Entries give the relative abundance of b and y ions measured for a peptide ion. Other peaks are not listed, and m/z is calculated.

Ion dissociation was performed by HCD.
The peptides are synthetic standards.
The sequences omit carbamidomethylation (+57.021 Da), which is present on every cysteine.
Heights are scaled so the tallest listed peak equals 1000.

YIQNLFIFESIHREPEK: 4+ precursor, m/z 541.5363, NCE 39
<peaks>
147.113[620] [y1]
276.155[110] [y2]
277.155[240] [b2]
373.208[460] [y3]
398.209[270] [y6(2+)]
405.213[400] [b3]
454.751[70] [y7(2+)]
498.267[370] [y8(2+)]
519.256[520] [b4]
562.788[330] [y9(2+)]
632.340[450] [b5]
636.323[1000] [y10(2+)]
658.352[470] [y5]
692.865[540] [y11(2+)]
766.399[170] [y12(2+)]
779.409[90] [b6]
795.411[700] [y6]
908.495[160] [y7]
995.527[480] [y8]
1124.569[250] [y9]
1271.638[170] [y10]
</peaks>

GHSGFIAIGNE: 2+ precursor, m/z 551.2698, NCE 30
<peaks>
148.060[240] [y1]
195.088[50] [b2]
262.103[230] [y2]
319.125[180] [y3]
335.669[70] [b7(2+)]
432.209[110] [y4]
486.210[180] [b5]
599.294[310] [b6]
670.331[1000] [b7]
783.415[430] [b8]
840.436[190] [b9]
954.479[90] [b10]
</peaks>

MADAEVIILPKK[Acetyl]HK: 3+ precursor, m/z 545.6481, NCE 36
<peaks>
147.113[50] [y1]
203.085[170] [b2]
284.172[110] [y2]
318.112[110] [b3]
340.216[80] [y5(2+)]
396.758[50] [y6(2+)]
453.300[40] [y7(2+)]
454.277[190] [y3]
509.842[80] [y8(2+)]
518.192[30] [b5]
559.376[70] [y9(2+)]
582.372[60] [y4]
617.260[50] [b6]
623.898[30] [y10(2+)]
659.416[40] [y11(2+)]
679.425[1000] [y5]
716.930[50] [y12(2+)]
730.344[30] [b7]
752.448[50] [y13(2+)]
792.509[430] [y6]
905.593[420] [y7]
1018.677[340] [y8]
1117.746[90] [y9]
1246.788[10] [y10]
</peaks>

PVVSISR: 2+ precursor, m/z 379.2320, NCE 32
<peaks>
175.119[290] [y1]
197.128[340] [b2]
262.151[20] [y2]
296.197[40] [b3]
375.235[40] [y3]
462.267[350] [y4]
561.336[1000] [y5]
660.404[380] [y6]
</peaks>

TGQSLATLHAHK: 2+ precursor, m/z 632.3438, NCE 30
<peaks>
147.113[170] [y1]
159.076[170] [b2]
284.172[220] [y2]
287.135[340] [b3]
355.209[220] [y3]
374.167[210] [b4]
445.764[30] [y8(2+)]
487.251[80] [b5]
489.280[110] [y9(2+)]
492.268[290] [y4]
553.309[160] [y10(2+)]
558.288[50] [b6]
559.291[70] [b11(2+)]
581.820[220] [y11(2+)]
605.352[210] [y5]
659.336[30] [b7]
706.399[510] [y6]
777.437[1000] [y7]
890.521[440] [y8]
909.479[80] [b9]
977.553[820] [y9]
980.516[100] [b10]
1105.611[30] [y10]
1117.575[90] [b11]
</peaks>

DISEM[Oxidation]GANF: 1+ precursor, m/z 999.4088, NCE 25
<peaks>
229.118[90] [b2]
280.129[100] [y2]
316.150[60] [b3]
408.188[50] [y4]
445.193[270] [b4]
555.223[880] [y5]
592.228[610] [b5]
649.250[420] [b6]
684.266[390] [y6]
720.287[1000] [b7]
771.298[710] [y7]
834.330[470] [b8]
</peaks>

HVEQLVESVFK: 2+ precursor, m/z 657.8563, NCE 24
<peaks>
147.113[143] [y1]
237.135[1000] [b2]
294.181[286] [y2]
366.177[71] [b3]
480.282[143] [y4]
607.320[71] [b5]
609.324[71] [y5]
706.388[71] [b6]
708.393[143] [y6]
821.477[71] [y7]
835.431[71] [b7]
949.535[143] [y8]
1021.531[71] [b9]
1078.578[929] [y9]
1168.600[71] [b10]
1177.646[214] [y10]
</peaks>

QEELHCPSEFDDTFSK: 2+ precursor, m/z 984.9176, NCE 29
<peaks>
147.113[100] [y1]
234.145[330] [y2]
258.108[80] [b2]
381.213[170] [y3]
387.151[180] [b3]
482.261[200] [y4]
500.235[50] [b4]
597.288[190] [y5]
637.294[230] [b5]
712.315[50] [y6]
735.304[310] [y12(2+)]
791.846[100] [y13(2+)]
797.325[210] [b6]
856.367[120] [y14(2+)]
859.383[110] [y7]
1075.458[50] [y9]
1110.452[30] [b9]
1172.511[1000] [y10]
1332.541[600] [y11]
1469.600[350] [y12]
1487.574[30] [b12]
1582.684[40] [y13]
</peaks>

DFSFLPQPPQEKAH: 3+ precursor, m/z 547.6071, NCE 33
<peaks>
156.077[550] [y1]
263.103[320] [b2]
350.135[130] [b3]
355.185[50] [y6(2+)]
403.711[520] [y7(2+)]
467.741[10] [y8(2+)]
484.251[30] [y4]
497.203[30] [b4]
516.267[660] [y9(2+)]
572.809[160] [y10(2+)]
610.287[20] [b5]
612.310[40] [y5]
646.343[20] [y11(2+)]
689.859[60] [y12(2+)]
709.363[180] [y6]
806.416[1000] [y7]
1031.527[170] [y9]
</peaks>